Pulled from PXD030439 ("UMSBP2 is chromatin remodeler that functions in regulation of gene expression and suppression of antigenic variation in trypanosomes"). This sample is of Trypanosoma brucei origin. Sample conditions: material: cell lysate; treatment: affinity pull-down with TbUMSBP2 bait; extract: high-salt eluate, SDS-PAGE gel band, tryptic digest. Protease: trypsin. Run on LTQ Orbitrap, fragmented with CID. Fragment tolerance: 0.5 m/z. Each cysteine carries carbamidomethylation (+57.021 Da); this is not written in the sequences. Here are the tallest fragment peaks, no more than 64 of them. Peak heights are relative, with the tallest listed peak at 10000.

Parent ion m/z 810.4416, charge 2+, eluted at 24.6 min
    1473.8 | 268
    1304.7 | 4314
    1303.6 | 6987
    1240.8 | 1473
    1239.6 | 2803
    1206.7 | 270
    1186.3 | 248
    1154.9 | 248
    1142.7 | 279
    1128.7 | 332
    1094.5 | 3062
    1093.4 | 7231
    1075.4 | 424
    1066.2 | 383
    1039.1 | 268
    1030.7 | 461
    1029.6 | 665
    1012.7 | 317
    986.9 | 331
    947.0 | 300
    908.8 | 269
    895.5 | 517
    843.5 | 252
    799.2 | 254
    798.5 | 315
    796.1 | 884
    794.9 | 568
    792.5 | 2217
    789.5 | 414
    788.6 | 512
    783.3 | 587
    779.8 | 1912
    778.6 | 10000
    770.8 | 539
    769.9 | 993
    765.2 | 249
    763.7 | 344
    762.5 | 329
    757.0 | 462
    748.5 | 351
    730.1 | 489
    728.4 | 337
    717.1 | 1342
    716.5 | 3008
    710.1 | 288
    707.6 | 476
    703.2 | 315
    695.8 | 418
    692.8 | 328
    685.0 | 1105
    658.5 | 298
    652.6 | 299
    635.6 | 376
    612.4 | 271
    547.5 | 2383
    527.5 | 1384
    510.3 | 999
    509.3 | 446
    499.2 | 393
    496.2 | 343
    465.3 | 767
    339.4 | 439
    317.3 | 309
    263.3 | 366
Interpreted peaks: b3 at 317.3 | b5-H2O at 509.3 | b5-NH3 at 510.3 | b5 at 527.5 | y5 or y10++ at 547.5 | y13++ at 716.5 | y7 at 748.5 | y8 at 895.5 | y10-H2O at 1075.4 | y10 at 1093.4 | y10 M+1 at 1094.5 | y11 at 1206.7 | y12 at 1303.6 | y12 M+1 at 1304.7 | b14 at 1473.8
Peptide call: TSKPIPTM[Oxidation]NSLSSLK
Confidence: 0.99
Molecular formula: C69H122N18O24S | Calculated monoisotopic mass: 1618.8600 Da | Error: +5.3 ppm | Backbone bonds with an ion: 7 of 14 | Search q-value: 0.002 | Organism: Trypanosoma brucei | Neutral mass: 1618.869 Da